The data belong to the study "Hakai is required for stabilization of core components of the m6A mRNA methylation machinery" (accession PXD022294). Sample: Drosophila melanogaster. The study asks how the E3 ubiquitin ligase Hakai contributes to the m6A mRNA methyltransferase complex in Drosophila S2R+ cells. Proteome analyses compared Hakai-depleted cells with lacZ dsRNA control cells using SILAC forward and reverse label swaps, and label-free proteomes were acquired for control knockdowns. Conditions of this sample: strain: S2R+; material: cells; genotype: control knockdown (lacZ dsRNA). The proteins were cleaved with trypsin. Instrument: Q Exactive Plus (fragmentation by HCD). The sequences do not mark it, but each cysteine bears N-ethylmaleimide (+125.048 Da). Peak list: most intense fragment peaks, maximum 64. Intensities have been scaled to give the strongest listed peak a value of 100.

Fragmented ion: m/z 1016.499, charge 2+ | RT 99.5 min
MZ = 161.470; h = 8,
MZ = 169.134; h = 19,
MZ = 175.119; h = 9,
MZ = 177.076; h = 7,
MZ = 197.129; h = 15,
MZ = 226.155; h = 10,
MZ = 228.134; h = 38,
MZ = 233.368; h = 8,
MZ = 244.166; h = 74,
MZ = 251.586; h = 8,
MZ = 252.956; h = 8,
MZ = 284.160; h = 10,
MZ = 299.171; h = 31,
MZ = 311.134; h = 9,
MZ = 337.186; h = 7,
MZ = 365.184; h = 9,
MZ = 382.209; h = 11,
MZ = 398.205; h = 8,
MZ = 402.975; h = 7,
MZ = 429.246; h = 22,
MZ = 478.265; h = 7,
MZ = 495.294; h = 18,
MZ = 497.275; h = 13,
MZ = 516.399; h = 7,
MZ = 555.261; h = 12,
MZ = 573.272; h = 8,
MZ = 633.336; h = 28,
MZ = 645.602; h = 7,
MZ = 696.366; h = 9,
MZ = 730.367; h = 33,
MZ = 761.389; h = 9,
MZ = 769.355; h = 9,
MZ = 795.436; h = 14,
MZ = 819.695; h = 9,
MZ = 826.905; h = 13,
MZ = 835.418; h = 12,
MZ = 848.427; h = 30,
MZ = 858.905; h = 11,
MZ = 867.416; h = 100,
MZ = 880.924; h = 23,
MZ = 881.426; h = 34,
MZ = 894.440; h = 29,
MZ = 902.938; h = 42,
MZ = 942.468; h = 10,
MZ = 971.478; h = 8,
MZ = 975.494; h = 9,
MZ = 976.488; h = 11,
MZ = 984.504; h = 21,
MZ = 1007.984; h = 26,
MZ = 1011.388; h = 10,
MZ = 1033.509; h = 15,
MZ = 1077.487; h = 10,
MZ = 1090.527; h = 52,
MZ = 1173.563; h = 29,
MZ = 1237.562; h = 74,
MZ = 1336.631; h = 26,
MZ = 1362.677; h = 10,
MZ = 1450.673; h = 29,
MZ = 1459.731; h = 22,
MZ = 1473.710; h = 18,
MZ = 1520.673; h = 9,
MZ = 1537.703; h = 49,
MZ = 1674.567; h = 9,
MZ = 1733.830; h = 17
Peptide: LNAPVSNVM[Oxidation]GGQSQGFGQPK [0.99]
Formula: C86H138N26O29S | Calculated mass: 2030.9844 Da | Matched intensity: 74% | Bond coverage: 14 of 19 | Source protein: RE33408p (egl, Q7YU43) | Residues: 348-367 | Protein's organism: Drosophila melanogaster | Measured neutral mass: 2030.983 Da | Order not shown by the fragments: L1-N2, P4-V5, G15-F16, G17-Q18, P19-K20
Labelled peaks: 244.166: y2; 429.246: y4; 633.336: y6; 761.389: y7; 848.427: y8; 976.488: y9; 1033.509: y10; 1090.527: y11; 1237.562: y12; 1336.631: y13; 1450.673: y14; 1537.703: y15; 769.355: y15++; 1733.830: y17; 867.416: y17++; 902.938: y18++; 228.134: b2; 299.171: b3; 495.294: b5; 696.366: b7; 795.436: b8; 942.468: b9; 226.155: y2-H2O; 1173.563: y12-CH4SO; 1473.710: y15-CH4SO; 1520.673: y15-NH3; 835.418: y17-CH4SO++; 858.905: y17-NH3++; 478.265: b5-NH3; 984.504: precursor-CH4SO++; 1007.984: precursor-NH3++; 169.134: internal PV-CO; 197.129: internal PV; 284.160: internal PVS; 382.209: internal NAPV; 398.205: internal PVSN; 497.275: internal PVSNV